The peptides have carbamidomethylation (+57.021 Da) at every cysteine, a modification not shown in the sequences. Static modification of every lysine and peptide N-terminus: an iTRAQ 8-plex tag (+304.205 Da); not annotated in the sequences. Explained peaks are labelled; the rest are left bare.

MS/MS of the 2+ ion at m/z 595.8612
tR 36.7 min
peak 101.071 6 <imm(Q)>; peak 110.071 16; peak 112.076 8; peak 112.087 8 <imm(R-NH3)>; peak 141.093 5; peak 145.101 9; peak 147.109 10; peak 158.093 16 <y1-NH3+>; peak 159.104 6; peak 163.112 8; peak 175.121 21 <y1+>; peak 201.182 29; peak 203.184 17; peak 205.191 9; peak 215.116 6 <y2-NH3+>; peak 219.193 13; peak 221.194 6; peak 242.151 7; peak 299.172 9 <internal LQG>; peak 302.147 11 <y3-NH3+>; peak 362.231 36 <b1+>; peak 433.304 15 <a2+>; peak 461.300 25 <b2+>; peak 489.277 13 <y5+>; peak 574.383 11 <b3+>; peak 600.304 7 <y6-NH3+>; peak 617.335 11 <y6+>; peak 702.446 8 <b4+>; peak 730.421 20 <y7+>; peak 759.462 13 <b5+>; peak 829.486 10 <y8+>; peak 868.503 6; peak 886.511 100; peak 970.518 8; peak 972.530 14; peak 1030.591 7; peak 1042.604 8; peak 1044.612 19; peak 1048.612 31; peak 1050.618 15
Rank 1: GVLQGLSGR (99%)
Modifications: only the fixed ones
Explained intensity: 41%
Backbone bonds with an ion: 6 of 8

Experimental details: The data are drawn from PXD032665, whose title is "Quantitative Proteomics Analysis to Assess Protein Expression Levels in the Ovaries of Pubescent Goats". organism=Capra hircus. Experimental condition: strain: Anhui white goat; material: ovary; itraq mix: prepubertal and pubertal ovaries. Protease for the digest: trypsin. Spectra were acquired on Q Exactive HF.